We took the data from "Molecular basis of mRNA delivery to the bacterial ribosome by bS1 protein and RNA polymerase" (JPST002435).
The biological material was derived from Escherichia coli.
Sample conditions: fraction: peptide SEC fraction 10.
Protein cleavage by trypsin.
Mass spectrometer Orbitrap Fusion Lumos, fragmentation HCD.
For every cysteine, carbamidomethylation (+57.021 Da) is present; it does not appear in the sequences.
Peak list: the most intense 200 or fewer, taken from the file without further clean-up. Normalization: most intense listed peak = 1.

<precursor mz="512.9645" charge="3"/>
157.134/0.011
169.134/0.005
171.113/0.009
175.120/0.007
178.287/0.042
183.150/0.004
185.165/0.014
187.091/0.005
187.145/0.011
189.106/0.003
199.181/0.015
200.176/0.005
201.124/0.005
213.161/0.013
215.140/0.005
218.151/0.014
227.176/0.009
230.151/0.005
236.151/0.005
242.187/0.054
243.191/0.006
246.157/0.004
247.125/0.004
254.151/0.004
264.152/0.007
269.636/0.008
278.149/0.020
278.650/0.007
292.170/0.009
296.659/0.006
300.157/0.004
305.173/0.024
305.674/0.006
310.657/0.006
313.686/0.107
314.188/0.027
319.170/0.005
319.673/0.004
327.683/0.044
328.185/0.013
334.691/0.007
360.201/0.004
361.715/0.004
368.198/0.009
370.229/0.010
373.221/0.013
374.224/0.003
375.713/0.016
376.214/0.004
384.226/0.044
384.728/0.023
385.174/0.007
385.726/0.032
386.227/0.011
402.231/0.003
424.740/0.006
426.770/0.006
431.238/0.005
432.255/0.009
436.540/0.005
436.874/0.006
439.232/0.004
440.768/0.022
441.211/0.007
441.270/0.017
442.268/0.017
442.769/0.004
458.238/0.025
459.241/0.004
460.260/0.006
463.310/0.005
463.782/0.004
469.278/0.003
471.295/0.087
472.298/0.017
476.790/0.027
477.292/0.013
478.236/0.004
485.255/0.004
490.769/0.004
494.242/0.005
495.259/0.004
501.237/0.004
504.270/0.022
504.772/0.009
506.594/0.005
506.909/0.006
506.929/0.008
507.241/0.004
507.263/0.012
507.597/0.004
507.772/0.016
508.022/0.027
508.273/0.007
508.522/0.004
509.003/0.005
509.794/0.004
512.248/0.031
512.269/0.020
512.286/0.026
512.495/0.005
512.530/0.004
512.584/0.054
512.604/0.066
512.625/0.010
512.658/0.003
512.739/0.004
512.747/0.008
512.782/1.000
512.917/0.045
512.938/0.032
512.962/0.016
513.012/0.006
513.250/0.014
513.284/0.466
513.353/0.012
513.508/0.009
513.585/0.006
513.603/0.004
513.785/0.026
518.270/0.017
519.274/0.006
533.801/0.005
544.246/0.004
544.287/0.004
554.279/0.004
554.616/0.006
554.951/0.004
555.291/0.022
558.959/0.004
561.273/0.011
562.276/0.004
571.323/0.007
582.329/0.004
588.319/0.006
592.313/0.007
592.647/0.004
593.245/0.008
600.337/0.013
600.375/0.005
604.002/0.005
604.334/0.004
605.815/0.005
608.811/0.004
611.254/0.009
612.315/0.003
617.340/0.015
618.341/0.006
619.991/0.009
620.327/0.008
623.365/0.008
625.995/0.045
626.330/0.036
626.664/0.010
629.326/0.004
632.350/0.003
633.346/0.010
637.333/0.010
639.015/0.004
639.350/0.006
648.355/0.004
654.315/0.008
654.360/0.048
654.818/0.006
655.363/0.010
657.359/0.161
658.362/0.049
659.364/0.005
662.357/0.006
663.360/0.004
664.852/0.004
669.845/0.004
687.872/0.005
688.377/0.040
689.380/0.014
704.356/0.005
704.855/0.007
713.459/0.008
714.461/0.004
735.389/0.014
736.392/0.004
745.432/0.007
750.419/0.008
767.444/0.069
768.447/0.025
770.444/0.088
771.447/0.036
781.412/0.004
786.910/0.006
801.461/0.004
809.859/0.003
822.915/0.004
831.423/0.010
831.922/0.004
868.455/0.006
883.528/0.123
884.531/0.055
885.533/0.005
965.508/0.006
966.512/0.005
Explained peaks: no ion series assigned
Putative peptide: not identified